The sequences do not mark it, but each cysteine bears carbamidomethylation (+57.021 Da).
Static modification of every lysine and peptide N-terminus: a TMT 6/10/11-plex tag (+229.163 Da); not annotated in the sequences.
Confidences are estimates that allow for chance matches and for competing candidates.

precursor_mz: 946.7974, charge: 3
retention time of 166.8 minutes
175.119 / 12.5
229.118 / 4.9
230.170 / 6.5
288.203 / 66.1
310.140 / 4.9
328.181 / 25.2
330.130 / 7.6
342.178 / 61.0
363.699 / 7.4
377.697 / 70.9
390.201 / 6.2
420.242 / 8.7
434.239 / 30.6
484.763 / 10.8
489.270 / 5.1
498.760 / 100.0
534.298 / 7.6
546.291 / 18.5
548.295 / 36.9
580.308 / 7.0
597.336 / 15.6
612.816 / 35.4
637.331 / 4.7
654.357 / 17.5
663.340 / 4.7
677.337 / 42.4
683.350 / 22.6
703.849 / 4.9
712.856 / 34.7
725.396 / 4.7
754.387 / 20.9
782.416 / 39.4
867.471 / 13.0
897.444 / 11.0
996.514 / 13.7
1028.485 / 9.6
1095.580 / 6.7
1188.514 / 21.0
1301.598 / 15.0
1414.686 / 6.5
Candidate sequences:
1) CVGHALEVEEALLCMDGAGPPDLR - 99%
PTMs: only the fixed ones
Bond coverage: 21 of 23
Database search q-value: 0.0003
Organism: Homo sapiens
Observed mass: 2837.370 Da
Peak identities: 175.12 (y1); 229.12 (int. EV); 230.17 (cleaved tag); 288.20 (y2); 310.14 (int. PPD); 330.13 (int. EEA); 342.18 (b4++); 377.70 (b5++); 390.20 (b1); 434.24 (b6++); 489.27 (b2); 498.76 (b7++); 546.29 (b3); 548.30 (b8++); 580.31 (y5-NH3); 597.34 (y5); 612.82 (b9++); 637.33 (y6-NH3); 654.36 (y6); 677.34 (b10++); 683.35 (b4); 703.85 (b11-H2O++); 712.86 (b11++); 725.40 (y7); 754.39 (b5); 782.42 (y8); 867.47 (b6); 897.44 (y9); 996.51 (b7); 1028.49 (y10); 1095.58 (b8); 1188.51 (y11); 1301.60 (y12); 1414.69 (y13)

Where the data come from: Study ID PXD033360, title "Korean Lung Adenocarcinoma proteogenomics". Species: Homo sapiens. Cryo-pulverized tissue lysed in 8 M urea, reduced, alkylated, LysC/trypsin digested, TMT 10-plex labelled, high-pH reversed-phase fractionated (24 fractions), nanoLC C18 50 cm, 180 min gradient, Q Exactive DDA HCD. Experimental condition: material: lung tissue; clinical group: never-smoker lung adenocarcinoma without EGFR or ALK alteration; extract: tryptic peptides, high-pH reversed-phase fraction, global proteome; fraction: 23. The enzyme used for digestion was trypsin. Mass spectrometer Q Exactive, fragmentation HCD.